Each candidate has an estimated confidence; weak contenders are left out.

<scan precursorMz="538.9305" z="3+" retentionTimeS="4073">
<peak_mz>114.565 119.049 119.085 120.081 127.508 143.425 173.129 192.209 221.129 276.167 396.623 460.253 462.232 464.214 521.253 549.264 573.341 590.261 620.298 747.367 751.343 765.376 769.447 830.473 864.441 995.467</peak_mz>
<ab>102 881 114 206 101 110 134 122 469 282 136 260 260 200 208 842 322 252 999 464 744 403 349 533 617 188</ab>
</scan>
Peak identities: 620.298 y6, 549.264 y5, 751.343 y7, 864.441 b8, 747.367 b7-H2O, 765.376 b7, 276.167 y2, 462.232 y4, 464.214 b4
Best hit: KGDYLSTVMASGETR
Assignment confidence: 99%
Modified residues: none
Molecular formula: C67H111N19O25S
Share of listed intensity explained: 52%
Bonds covered: 7 of 14
Residues whose order the peaks leave open: K1-Y4, L5-T7, G12-E13, T14-R15

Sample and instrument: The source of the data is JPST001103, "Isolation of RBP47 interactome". The sample material stems from Arabidopsis thaliana. The sample: material: leaf; extract: anti-GFP immunoprecipitate, on-bead tryptic digest. The sample was digested using trypsin. Instrument | LTQ Orbitrap.